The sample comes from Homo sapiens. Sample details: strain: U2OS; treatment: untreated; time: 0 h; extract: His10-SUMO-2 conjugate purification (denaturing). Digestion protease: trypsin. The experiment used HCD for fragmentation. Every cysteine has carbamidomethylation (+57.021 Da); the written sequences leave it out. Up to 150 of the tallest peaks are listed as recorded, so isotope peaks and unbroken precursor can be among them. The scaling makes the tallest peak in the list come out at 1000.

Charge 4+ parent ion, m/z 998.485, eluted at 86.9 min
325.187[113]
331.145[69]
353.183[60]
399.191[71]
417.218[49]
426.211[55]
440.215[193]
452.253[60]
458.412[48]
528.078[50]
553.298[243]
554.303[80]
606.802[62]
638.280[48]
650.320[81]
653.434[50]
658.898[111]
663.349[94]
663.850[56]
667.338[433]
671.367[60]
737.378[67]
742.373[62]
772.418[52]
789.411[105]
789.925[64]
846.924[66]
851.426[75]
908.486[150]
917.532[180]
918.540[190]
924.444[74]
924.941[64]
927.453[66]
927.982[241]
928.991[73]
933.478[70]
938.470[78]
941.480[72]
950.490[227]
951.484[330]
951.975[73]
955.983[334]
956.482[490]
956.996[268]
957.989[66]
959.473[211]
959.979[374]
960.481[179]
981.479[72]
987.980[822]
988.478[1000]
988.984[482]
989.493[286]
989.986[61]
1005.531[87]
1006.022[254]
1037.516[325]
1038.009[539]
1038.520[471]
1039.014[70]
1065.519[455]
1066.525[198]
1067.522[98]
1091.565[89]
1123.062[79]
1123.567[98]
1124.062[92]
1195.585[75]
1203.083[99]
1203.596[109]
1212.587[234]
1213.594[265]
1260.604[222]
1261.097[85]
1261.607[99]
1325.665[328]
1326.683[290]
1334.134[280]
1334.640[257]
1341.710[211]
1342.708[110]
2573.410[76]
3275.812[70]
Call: NPLDINPSVDFLFDCGLVGPEDVSTEQDLPRTM(+15.99)RK, 0.75 or PNLDINPSVDFLFDCGLVGPEDVSTEQDLPRTM(+15.99)RK, 0.10
The order of two neighbouring residues is in doubt.
Precursor neutral mass: 3989.911 Da
Peak identities (first sequence):
ion	m/z
b3	325.19
internal-CGL	331.15
b4	440.22
b5	553.30
b5 iso1	554.30
b6-NH3	650.32
b6	667.34
b8	851.43
y7	917.53
y7 iso1	918.54
b9-NH3	933.48
b9	950.49
y17-CH4SO(2+)	955.98
y17-CH4SO(2+) iso1	956.48
y16(2+)	959.47
y16(2+) iso1	959.98
y16(2+) iso2	960.48
y17(2+)	987.98
y17(2+) iso1	988.48
y17(2+) iso2	988.98
y17(2+) iso3	989.49
y18(2+)	1037.52
y18(2+) iso1	1038.01
y18(2+) iso2	1038.52
y18(2+) iso3	1039.01
b10	1065.52
b10 iso1	1066.53
b10 iso2	1067.52
b11	1212.59
b11 iso1	1213.59
y33(3+)	1260.60
b12	1325.67